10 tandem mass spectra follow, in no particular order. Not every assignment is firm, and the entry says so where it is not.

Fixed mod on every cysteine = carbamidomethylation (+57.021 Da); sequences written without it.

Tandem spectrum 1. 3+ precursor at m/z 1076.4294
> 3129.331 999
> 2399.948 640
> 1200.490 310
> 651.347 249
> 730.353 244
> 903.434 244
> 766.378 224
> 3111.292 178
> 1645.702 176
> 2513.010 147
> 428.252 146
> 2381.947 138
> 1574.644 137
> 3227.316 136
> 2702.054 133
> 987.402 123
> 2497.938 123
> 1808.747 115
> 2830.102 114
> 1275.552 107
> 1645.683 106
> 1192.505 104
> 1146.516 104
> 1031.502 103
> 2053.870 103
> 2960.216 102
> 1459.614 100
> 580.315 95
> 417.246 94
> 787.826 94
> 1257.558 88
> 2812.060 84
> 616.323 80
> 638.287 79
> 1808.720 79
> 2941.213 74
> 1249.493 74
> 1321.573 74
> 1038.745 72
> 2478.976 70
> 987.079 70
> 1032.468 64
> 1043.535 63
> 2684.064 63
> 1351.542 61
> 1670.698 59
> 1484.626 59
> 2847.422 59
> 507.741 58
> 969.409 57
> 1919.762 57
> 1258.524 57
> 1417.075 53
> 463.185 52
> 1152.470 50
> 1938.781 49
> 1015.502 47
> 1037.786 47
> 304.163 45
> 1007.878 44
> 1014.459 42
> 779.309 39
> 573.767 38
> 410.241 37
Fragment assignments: y2+ +ER (304.163) | y3+ +L (417.246) | y4+ +Y (580.315) | y5+ +A (651.347) | y6+ +D (766.378) | y7+ +H (903.434) | y8+ +Q (1031.502) | y9+ +D (1146.516) | y9++ (573.767) | y10+ +E (1275.552) | y10++ (638.287) | y12++ +S(+79.97)D (779.309) | y20+ (2497.938) | y20++ (1249.493) | b4+ (428.252) | b6+ +GM (616.323) | b7+ +N (730.353) | b12+ (1321.573) | b13+ +Y (1484.626) | b15+ +AD (1670.698) | y8-NH3+ (1014.459) | y8-NH3++ (507.741) | y10-H2O+ (1257.558) | y10-NH3+ (1258.524) | y12-H3PO4+ (1459.614) | y13-H3PO4+ (1574.644) | y13-H3PO4++ (787.826) | y14-H3PO4+ (1645.683) | y15-H3PO4+ (1808.747) | y16-H3PO4++ (969.409) | y20-H3PO4+ (2399.948) | y20-H3PO4++ (1200.490) | y23-H3PO4+ (2702.054) | y23-H3PO4++ (1351.542) | b4-H2O+ (410.241) | b22-H3PO4+ (2478.976) | int(PSYD) (463.185)
Call: GLKEGMNPSYDEYADS(+79.97)DEDQHDAYLER - 99%

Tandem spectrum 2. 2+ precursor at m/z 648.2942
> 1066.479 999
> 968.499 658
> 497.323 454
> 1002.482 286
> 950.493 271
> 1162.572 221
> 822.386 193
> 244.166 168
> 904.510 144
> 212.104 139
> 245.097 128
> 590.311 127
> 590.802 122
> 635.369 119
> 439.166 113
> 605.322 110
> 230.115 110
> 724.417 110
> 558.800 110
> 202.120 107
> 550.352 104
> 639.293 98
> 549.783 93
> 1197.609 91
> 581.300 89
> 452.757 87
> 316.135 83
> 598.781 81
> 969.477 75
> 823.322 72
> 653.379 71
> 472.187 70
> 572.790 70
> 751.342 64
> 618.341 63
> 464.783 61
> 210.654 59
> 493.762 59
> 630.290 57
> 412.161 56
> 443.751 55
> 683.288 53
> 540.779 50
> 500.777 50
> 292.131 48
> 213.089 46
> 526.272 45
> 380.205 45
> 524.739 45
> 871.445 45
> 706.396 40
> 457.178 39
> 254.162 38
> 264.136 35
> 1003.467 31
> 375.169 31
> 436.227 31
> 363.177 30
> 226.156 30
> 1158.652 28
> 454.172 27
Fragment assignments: y2+ +PK (244.166) | y4+ +PR (497.323) | y6+ +SS(+79.97) (751.342) | y7+ +A (822.386) | y9+ +PM(+15.99) (1066.479) | b2+ +QT (230.115) | y2-H2O+ (226.156) | y6-H3PO4+ (653.379) | y7-H3PO4+ (724.417) | y8-H3PO4+ (871.445) | y8-H3PO4++ (436.227) | y9-H3PO4+ (968.499) | y9-CH4SO+ (1002.482) | y9-H2O++ (524.739) | b2-H2O+ (212.104) | b2-NH3+ (213.089) | b4-NH3+ (457.178) | a2+ (202.120) | p-H2O++ (639.293) | int(PM(+15.99)) (245.097) | int(PR) (254.162) | int(PM(+15.99)A) (316.135)
Call: QTPM(+15.99)ASS(+79.97)PRPK - 95%

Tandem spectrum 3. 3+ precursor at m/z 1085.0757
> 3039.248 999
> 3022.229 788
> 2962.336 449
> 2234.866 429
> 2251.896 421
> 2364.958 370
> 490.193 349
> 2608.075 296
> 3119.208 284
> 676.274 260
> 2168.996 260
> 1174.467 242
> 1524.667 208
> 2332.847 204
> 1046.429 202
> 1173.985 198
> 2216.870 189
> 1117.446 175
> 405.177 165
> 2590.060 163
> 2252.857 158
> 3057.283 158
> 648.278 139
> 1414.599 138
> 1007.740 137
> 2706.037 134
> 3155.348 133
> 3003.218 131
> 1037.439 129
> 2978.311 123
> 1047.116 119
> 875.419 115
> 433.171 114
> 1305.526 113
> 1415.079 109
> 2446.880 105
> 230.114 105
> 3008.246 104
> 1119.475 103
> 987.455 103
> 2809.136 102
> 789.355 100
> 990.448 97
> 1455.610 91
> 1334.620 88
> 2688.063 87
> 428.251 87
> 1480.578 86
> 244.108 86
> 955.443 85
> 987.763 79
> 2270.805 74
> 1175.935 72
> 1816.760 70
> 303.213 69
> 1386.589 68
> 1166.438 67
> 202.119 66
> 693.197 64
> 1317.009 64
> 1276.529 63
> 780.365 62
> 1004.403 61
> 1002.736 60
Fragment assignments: y2+ +RK (303.213) | y7+ (875.419) | y8+ +D (990.448) | y9+ +E (1119.475) | y11+ +SK (1334.620) | b2+ +QT (230.114) | y18-NH3+ (2270.805) | y22-H3PO4+ (2706.037) | b4-NH3+ (433.171) | b5-NH3+ (490.193) | b6-NH3+ (676.274) | b7-NH3+ (789.355) | b12-H2O+ (1480.578) | a2+ (202.119)
Call: QTGYGWICQECDSS(+79.97)S(+79.97)SKEDENEAERK - 25%; alternatively QTGYGWICQECDS(+79.97)SS(+79.97)SKEDENEAERK - 25%; alternatively QTGYGWICQECDS(+79.97)S(+79.97)SSKEDENEAERK - 20%; alternatively QTGYGWICQECDSSS(+79.97)S(+79.97)KEDENEAERK - 5%; alternatively other - 25%
Positional isomers that this scan does not fully resolve.

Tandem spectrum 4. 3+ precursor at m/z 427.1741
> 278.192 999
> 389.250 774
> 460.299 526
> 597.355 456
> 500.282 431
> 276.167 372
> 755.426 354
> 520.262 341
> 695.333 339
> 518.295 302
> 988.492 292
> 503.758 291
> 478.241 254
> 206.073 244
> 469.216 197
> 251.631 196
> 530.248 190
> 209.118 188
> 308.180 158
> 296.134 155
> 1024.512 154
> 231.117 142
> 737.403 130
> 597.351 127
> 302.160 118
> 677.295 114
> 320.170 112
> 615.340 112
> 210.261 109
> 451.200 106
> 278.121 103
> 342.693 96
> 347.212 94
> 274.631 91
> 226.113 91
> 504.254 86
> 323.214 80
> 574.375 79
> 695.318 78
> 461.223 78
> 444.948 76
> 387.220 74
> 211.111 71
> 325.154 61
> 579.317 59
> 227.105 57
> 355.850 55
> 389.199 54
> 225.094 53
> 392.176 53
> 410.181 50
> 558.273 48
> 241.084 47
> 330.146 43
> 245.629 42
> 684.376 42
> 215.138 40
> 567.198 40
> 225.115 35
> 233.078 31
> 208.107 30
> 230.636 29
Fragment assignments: y2+ +TR (276.167) | y3+ +L (389.250) | y4+ +E (518.295) | y5+ +P (615.340) | y5++ (308.180) | b3++ +S(+79.97)SR (206.073) | y4-H2O+ (500.282) | y6-H3PO4+ (684.376) | y6-H3PO4++ (342.693) | b5-H3PO4+ (567.198)
Call: S(+79.97)SRSS(+79.97)PELTR - 30%; alternatively SS(+79.97)RSS(+79.97)PELTR - 25%; alternatively SSRS(+79.97)S(+79.97)PELTR - 25%; alternatively S(+79.97)SRS(+79.97)SPELTR - 10%
Positional isomers that this scan does not fully resolve.

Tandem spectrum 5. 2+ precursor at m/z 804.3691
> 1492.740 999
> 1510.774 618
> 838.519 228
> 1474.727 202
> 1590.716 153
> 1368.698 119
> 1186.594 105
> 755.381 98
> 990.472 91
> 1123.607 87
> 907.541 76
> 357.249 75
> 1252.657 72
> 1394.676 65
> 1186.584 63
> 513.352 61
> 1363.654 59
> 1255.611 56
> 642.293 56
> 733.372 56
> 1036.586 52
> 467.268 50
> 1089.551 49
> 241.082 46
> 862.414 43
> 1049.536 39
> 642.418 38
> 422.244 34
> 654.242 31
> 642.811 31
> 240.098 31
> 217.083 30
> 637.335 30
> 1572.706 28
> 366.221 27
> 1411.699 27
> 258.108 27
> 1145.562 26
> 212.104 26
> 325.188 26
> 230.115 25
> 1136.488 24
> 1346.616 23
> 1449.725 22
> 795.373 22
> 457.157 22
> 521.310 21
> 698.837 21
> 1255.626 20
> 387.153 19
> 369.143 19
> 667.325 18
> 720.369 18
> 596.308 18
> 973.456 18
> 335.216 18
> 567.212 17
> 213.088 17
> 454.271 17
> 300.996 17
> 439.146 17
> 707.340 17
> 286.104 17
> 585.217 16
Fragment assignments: y3+ +PLK (357.249) | y4+ +R (513.352) | y7+ +PVE (838.519) | b2+ +QE (258.108) | b3+ +E (387.153) | y8-H3PO4+ (907.541) | y8-H3PO4++ (454.271) | y9-H3PO4+ (1036.586) | y10-H3PO4+ (1123.607) | y11-H3PO4+ (1252.657) | b2-H2O+ (240.098) | b2-NH3+ (241.082) | b3-H2O+ (369.143) | b4-NH3+ (457.157) | b5-H2O+ (585.217) | b12-H3PO4+ (1363.654) | a2+ (230.115) | p-H3PO4++ (755.381) | p-H2O++ (795.373)
Call: QEESES(+79.97)PVERPLK - 99%

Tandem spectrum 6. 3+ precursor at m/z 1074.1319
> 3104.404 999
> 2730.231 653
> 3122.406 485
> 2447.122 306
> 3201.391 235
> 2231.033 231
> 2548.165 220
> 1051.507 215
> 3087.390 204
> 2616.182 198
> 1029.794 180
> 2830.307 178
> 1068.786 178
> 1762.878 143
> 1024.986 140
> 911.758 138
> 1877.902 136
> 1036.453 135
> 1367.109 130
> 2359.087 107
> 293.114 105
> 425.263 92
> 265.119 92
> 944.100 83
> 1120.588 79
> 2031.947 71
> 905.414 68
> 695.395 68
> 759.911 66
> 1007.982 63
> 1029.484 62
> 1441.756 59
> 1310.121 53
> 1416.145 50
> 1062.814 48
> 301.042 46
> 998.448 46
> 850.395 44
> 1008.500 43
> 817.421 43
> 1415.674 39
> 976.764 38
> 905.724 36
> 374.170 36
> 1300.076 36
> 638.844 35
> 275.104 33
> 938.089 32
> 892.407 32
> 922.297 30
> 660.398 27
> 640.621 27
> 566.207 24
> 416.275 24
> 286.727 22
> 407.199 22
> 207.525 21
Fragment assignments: y3+ +LHR (425.263) | y9+ (1120.588) | y10++ +R (638.844) | y11++ +I (695.395) | y12++ +E (759.911) | y13++ +D (817.421) | y14+ +E (1762.878) | y15+ +D (1877.902) | y16++ +H (1007.982) | y17++ +S (1051.507) | y18+ +E (2231.033) | y20+ +SE (2447.122) | y21+ +T (2548.165) | y24+++ +VNS(+79.97) (976.764) | b2+ +EY (293.114) | y24-H3PO4+ (2830.307) | y24-H3PO4++ (1415.674) | b2-H2O+ (275.104) | b3-H2O+ (374.170) | a2+ (265.119)
Call: EYVNS(+79.97)TSEESHDEDEIRPVQQQDLHR - 85%; alternatively EYVNST(+79.97)SEESHDEDEIRPVQQQDLHR - 10%
Positional isomers that this scan does not fully resolve.

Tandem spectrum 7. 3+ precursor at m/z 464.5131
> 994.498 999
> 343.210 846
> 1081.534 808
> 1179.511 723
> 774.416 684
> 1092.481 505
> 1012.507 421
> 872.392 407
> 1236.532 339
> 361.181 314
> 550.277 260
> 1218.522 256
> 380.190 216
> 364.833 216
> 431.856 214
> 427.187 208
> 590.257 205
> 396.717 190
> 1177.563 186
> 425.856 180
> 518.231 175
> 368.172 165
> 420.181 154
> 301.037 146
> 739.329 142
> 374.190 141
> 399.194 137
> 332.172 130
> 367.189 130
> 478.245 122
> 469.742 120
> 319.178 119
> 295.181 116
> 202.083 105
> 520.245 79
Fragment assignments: y3+ +PAR (343.210) | b3+ +GGS (202.083) | y6-H3PO4++ (368.172) | y7-H3PO4+ (872.392) | y8-H3PO4++ (518.231) | y9-H3PO4+ (1092.481) | y10-H3PO4+ (1179.511) | y10-H3PO4++ (590.257) | y11-H3PO4+ (1236.532) | p-H3PO4+++ (431.856)
Call: GGSGYHS(+79.97)RS(+79.97)PAR - 45%; alternatively GGS(+79.97)GYHSRS(+79.97)PAR - 30%; alternatively GGSGY(+79.97)HSRS(+79.97)PAR - 20%
Positional isomers that this scan does not fully resolve.

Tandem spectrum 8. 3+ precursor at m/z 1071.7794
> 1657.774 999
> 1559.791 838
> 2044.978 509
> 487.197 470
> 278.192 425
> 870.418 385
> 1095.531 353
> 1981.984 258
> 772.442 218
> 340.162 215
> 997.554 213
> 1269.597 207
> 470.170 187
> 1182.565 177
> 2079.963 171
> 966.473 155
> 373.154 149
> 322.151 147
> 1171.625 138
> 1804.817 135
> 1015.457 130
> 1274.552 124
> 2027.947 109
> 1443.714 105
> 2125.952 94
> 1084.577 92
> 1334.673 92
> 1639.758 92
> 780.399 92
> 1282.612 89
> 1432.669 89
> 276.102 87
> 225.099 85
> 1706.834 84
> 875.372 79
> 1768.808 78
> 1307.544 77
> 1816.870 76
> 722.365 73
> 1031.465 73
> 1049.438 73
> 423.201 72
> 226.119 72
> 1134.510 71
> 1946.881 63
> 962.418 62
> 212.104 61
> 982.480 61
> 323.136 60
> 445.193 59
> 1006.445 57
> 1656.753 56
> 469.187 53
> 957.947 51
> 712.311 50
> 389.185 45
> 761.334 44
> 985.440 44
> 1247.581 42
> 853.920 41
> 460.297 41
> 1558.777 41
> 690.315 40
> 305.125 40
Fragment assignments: y6+ (690.315) | y11+ (1134.510) | y12+ +I (1247.581) | y14+ +PV (1443.714) | y14++ (722.365) | b15-H3PO4+ (1307.544)
Call: S(+79.97)HMSGSPGPGGSNTAPST(+79.97)PVIGGSDKPGMEEK - 15%; alternatively SHMSGS(+79.97)PGPGGSNTAPST(+79.97)PVIGGSDKPGMEEK - 10%; alternatively S(+79.97)HMSGSPGPGGSNTAPS(+79.97)TPVIGGSDKPGMEEK - 10%; alternatively SHMSGS(+79.97)PGPGGSNTAPS(+79.97)TPVIGGSDKPGMEEK - 5%; alternatively other - 60%
Positional isomers that this scan does not fully resolve.

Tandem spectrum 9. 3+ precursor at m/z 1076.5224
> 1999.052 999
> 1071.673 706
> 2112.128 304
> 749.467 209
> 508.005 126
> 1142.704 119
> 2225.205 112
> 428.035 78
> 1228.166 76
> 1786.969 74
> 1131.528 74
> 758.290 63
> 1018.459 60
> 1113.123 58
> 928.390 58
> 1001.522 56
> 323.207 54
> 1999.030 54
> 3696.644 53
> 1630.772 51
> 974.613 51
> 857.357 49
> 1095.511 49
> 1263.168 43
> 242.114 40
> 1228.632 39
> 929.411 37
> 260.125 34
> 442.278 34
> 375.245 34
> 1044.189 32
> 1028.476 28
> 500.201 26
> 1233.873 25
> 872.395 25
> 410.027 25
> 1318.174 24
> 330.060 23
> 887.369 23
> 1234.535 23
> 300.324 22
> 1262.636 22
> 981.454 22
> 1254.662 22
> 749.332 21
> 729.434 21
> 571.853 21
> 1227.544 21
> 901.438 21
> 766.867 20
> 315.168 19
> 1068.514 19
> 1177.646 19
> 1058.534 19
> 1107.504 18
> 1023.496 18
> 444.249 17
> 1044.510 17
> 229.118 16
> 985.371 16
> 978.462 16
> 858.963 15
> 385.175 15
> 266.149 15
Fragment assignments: y4+ (442.278) | y7+ +PPL (749.467) | y9+ +PK (974.613) | y10+ +P (1071.673) | y11+ +A (1142.704) | y11++ (571.853) | y17+ (1786.969) | y19+ +PD (1999.052) | y20+ +L (2112.128) | y21+ +L (2225.205) | y21++ (1113.123) | y22++ +E (1177.646) | y23++ +T (1228.166) | b3+ +TTG (260.125) | y24-NH3++ (1263.168) | b3-H2O+ (242.114) | b10-H3PO4+ (1018.459) | b11-H3PO4+ (1131.528) | int(EV) (229.118) | int(APP) (266.149) | int(PPK) (323.207) | int(PDATD) (500.201)
Call: TTGMS(+79.97)QSTELLPDATDEEVAPPKPPLPGIR - 55%; alternatively TTGMSQS(+79.97)TELLPDATDEEVAPPKPPLPGIR - 30%; alternatively other - 15%
Positional isomers that this scan does not fully resolve.

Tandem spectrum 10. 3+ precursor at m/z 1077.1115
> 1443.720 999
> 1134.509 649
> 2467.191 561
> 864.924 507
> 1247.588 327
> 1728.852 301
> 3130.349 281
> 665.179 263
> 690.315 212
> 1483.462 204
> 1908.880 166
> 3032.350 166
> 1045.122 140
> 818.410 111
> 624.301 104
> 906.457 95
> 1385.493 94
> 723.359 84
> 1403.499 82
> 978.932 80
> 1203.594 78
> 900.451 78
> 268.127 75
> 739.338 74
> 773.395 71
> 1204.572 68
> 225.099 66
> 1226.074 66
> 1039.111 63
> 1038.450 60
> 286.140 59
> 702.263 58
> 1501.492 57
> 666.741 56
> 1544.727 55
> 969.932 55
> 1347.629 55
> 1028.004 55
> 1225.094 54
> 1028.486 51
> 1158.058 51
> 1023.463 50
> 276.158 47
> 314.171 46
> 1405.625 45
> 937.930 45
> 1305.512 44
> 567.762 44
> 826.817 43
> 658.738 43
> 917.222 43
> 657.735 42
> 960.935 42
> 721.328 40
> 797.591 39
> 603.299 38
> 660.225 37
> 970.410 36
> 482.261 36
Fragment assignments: y2+ +EK (276.158) | y6+ (690.315) | y7+ +K (818.410) | y11+ (1134.509) | y11++ (567.762) | y12+ +I (1247.588) | y12++ (624.301) | y14+ +PV (1443.720) | y17+ +PST (1728.852) | y17++ (864.924) | y18++ +A (900.451) | y26+ (2467.191) | b2+ +SH (225.099) | b8+ (917.222) | b15+ (1501.492) | y26-H2O++ (1225.094) | b6-H3PO4+ (665.179) | b14-H3PO4++ (666.741) | b15-H3PO4+ (1403.499) | b15-H2O+ (1483.462) | b15-H3PO4++ (702.263) | int(PST) (286.140) | int(PSTPV) (482.261)
Call: SHM(+15.99)S(+79.97)GS(+79.97)PGPGGSNTAPSTPVIGGSDKPGMEEK - 65%; alternatively S(+79.97)HM(+15.99)SGS(+79.97)PGPGGSNTAPSTPVIGGSDKPGMEEK - 15%; alternatively other - 20%
Positional isomers that this scan does not fully resolve.

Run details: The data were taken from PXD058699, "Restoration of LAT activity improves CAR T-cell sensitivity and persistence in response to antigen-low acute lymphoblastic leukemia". The sample was sourced from Homo sapiens. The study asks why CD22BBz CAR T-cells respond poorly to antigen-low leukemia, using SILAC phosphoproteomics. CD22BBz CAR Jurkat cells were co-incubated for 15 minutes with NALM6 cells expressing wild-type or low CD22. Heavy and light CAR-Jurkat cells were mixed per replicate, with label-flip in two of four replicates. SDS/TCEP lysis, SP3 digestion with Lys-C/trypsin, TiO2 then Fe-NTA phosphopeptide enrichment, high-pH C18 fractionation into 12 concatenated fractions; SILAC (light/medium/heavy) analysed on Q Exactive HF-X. The protease used was trypsin. The peptides were measured on Q Exactive HF-X. Fragment m/z values are singly charged equivalents where a charge could be assigned, and as recorded otherwise.